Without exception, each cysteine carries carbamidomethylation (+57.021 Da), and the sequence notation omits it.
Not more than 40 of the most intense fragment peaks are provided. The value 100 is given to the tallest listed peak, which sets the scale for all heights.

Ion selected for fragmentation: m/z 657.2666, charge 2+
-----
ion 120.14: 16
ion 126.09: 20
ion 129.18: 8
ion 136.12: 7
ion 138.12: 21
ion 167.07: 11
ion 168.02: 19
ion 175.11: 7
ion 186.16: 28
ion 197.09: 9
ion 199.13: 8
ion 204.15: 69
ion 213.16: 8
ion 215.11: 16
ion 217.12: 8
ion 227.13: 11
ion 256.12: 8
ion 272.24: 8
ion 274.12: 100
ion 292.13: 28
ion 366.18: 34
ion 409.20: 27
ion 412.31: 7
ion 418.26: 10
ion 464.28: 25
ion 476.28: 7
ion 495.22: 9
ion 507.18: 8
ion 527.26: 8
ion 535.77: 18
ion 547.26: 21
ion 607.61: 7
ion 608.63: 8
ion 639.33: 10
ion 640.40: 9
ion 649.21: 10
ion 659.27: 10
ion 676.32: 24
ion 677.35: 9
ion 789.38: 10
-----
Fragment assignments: y_5 at 676.32 | y_4 at 547.26 | a_2 at 215.11 | y_5-NH3 at 659.27 | y_6 at 789.38 | y_3 at 418.26 | y_5 13C at 677.35 | precursor-H3PO4 2+ at 608.63 | b_4-H2O at 507.18 | y_2-NH3 at 272.24 | y_1 at 175.11
Possible sequences:
1) ELS[Phospho]DLEEENR (high, 99%)
PTMs: phosphorylation on S3; Formula: C49H81N14O26P; Mass error: +0.2 ppm; Bonds covered: 5 of 9; From protein: Cytospin-B (SPECC1, Q5M775); Residues: 239-248; Taxon: Homo sapiens; Order taken from the database: E1-D4, E8-N9

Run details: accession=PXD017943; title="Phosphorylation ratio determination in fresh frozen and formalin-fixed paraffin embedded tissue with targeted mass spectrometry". Organism: Homo sapiens. Sample conditions: material: fresh frozen brain tissue; clinical group: normal brain. Measurements were performed with Orbitrap Fusion Lumos as the instrument. The fragment scans are low resolution (about ±0.5 m/z).